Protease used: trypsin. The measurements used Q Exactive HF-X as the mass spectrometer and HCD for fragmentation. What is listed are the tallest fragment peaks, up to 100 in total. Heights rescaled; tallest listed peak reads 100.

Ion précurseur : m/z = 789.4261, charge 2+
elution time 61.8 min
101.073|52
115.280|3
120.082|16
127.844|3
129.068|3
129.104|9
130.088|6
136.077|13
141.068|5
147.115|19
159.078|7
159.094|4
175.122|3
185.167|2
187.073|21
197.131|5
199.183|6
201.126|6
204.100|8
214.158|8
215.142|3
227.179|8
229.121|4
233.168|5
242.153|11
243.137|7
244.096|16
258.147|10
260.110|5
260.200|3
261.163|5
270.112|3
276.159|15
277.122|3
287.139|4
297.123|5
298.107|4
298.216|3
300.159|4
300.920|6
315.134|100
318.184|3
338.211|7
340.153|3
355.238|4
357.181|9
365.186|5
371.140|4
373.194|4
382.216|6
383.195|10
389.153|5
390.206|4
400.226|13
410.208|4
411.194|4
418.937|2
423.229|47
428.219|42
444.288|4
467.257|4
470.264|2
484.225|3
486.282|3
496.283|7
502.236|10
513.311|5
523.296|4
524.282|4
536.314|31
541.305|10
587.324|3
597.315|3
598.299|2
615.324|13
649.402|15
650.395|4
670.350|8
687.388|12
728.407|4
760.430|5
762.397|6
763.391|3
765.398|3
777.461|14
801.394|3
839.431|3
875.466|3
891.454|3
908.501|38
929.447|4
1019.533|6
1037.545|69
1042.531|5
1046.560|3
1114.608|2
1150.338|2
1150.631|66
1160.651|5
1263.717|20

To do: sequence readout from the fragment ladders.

At charge 2+, a precursor m/z of 789.4261 gives a neutral mass of 1576.838 Da.

Starting from water plus a proton (19.018), the y series reads from the C-terminus:
y1 147.115: +128.097 = K
y2 276.159: +129.044 = E
y3 423.229: +147.070 = F
y4 536.314: +113.085 = L/I
y5 649.402: +113.088 = L/I
y6 777.461: +128.059 = Q
y7 908.501: +131.040 = M
y8 1037.545: +129.044 = E
y9 1150.631: +113.086 = L/I
y10 1263.717: +113.086 = L/I
Difference between MH+ and the last y ion: 314.13 = possibly Q + W (order not shown)

Stepping through the b ions from the N-terminus, beginning from a proton (1.007):
b? 187.073: +186.066 = possibly W, or A + D, or E + G (order not shown)
b? 315.134: +128.061 = Q
b? 428.219: +113.085 = L/I
b? 541.305: +113.086 = L/I
b? 670.350: +129.045 = E
b? 801.394: +131.044 = M
b? 929.447: +128.053 = Q
b? 1042.531: +113.084 = L/I

Together the steps give [186.066]QLLEMQLLFEK, with each open stretch written as its mass. L is written for L/I.

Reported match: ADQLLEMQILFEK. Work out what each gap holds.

AD accounts for the 186.066 gap (calc. 186.064).
Peptide mass: 1576.817 Da (calculated).

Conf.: near certain, 99%
Peaks accounted for: 101.07: immonium Q; 120.08: immonium F; 129.10: y1-H2O; 130.09: y1-NH3; 147.12: y1; 159.08: a2; 187.07: b2; 199.18: int(LL-CO); 214.16: int(QL-CO); 215.14: int(LE-CO); 227.18: int(LL); 233.17: int(LF-CO); 242.15: int(QL); 243.14: int(LE); 244.10: int(DQ); 258.15: y2-H2O; 260.11: int(MQ); 261.16: int(LF); 276.16: y2; 277.12: int(FE); 287.14: a3; 297.12: b3-H2O; 298.11: b3-NH3; 315.13: b3; 355.24: int(QLL); 357.18: int(DQL); 371.14: int(EMQ-H2O); 373.19: int(MQI); 389.15: int(EMQ); 390.21: int(LFE); 400.23: a4; 410.21: b4-H2O; 411.19: b4-NH3; 423.23: y3; 428.22: b4; 470.26: int(DQLL); 486.28: int(MQIL); 502.24: int(LEMQ); 513.31: a5; 523.30: b5-H2O; 524.28: b5-NH3; 536.31: y4; 541.31: b5; 649.40: y5; 670.35: b6; 687.39: y11-H2O++; 760.43: y6-NH3; 777.46: y6; 801.39: b7; 908.50: y7; 929.45: b8; 1019.53: y8-H2O; 1037.55: y8; 1042.53: b9; 1150.63: y9; 1263.72: y10